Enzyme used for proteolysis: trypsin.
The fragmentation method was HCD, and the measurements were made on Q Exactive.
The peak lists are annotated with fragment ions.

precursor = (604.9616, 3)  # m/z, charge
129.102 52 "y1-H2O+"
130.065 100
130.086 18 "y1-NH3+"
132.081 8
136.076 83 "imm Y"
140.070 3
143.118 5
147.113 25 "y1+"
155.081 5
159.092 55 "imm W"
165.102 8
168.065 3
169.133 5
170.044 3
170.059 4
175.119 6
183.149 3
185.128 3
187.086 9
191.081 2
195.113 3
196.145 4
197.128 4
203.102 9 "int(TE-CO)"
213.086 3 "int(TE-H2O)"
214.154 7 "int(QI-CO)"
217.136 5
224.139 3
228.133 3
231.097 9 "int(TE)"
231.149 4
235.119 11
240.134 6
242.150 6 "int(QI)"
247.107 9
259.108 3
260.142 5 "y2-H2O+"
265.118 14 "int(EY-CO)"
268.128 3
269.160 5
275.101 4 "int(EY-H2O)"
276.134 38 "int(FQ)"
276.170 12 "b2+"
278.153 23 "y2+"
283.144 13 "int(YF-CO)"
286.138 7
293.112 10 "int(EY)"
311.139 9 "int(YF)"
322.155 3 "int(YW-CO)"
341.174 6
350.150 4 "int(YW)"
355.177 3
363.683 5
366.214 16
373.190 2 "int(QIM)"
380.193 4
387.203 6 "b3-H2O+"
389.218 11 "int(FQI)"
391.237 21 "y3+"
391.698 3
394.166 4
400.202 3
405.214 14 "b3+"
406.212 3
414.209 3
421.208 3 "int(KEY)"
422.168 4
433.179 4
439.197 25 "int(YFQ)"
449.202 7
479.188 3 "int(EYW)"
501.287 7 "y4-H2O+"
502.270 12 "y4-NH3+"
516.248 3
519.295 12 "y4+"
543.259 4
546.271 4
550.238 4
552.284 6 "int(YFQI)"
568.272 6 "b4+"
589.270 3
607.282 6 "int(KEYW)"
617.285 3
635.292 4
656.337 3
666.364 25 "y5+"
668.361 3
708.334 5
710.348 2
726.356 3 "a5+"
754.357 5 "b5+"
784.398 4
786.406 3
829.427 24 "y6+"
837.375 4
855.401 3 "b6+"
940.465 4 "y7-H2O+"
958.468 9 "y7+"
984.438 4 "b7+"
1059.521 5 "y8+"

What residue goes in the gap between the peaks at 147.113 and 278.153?
gap=131.040; residue=methionine (M); residue mass=131.040

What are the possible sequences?
FKEYWTEYFQIMK
Confidence: high